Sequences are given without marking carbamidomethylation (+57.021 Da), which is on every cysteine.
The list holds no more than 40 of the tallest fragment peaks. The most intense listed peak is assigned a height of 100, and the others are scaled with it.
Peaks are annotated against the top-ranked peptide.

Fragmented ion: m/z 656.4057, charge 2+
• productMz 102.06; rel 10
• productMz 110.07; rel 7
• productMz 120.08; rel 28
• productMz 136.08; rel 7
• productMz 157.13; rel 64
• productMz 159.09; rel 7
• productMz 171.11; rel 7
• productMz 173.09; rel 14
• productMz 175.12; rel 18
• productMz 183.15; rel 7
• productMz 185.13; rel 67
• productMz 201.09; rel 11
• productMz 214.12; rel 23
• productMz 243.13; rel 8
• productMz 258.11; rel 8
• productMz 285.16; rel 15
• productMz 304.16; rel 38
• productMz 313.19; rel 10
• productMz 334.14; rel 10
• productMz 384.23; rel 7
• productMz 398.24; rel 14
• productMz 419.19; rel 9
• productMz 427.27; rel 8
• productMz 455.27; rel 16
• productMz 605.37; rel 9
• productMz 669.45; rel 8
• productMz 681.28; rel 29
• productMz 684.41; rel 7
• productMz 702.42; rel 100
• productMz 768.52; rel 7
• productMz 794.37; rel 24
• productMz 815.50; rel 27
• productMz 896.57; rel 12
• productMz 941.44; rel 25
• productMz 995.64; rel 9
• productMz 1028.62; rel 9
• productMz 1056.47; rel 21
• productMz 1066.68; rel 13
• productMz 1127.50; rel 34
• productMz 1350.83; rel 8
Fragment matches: F immonium 120.08 | a2 157.13 | int AV 171.11 | b2 185.13 | int VN 214.12 | int AVN 285.16 | int VNV 313.19 | int AVNV 384.23 | b4 398.24 | int LPPF 455.27 | y5 605.37 | y6-H2O 684.41 | y6 702.42 | y7 815.50 | y9 1028.62
Interpretation: LAVNVLPPFITK
Assignment confidence: firm
Molecular formula: C64H106N14O15
Calculated monoisotopic mass: 1310.7962 Da
Explained intensity: 53%
Protein match: Class I SAM-dependent methyltransferase (SRIMR7_25315, A0ABY3Z659)
Taxon: Streptomyces rimosus
Neutral mass: 1310.797 Da
Residues the ladder does not order: L1-A2, P8-K12

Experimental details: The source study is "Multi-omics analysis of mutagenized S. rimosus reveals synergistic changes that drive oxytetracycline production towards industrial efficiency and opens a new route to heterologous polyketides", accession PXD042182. Taxonomy: Streptomyces rimosus subsp. rimosus. Conditions of this sample: material: cells. The peptides result from digestion with trypsin. Instrument | Q Exactive HF. Peaks come from MaxQuant's processed lists, in which most multiply charged fragments are given as 1+.